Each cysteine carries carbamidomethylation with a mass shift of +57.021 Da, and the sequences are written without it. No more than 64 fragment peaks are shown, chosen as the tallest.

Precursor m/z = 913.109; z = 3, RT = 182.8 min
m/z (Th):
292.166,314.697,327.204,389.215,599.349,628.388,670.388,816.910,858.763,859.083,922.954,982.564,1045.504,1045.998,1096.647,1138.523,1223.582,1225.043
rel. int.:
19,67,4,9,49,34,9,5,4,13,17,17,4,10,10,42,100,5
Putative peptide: YKGLGEMNPDQLWETTMDPTVRR (confidence 0.90)
Modified residues: none
Molecular formula: C118H185N33O38S2
Theoretical neutral mass: 2736.3000 Da
Backbone bonds with an ion: 6 of 22
Source protein: DNA gyrase subunit B (gyrB, P13364)
Taxon: Pseudomonas putida
Neutral mass: 2736.305 Da
Marked peaks:
292.166 → b2+
314.697 → y5++
628.388 → y5+
816.910 → y13++
922.954 → y15++
1045.504 → y17++
1045.998 → y17++ 13C
1138.523 → y19++
1223.582 → y21++

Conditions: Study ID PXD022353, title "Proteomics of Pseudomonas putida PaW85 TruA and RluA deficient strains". Sample organism: Pseudomonas putida KT2440. Sample details: strain: PaW85 (KT2440 isogenic); material: whole cells; genotype: rluA deletion; medium: M9 glucose + casamino acids; time: mid-log phase. The protease used was trypsin. Mass spectrometer used: LTQ Orbitrap XL.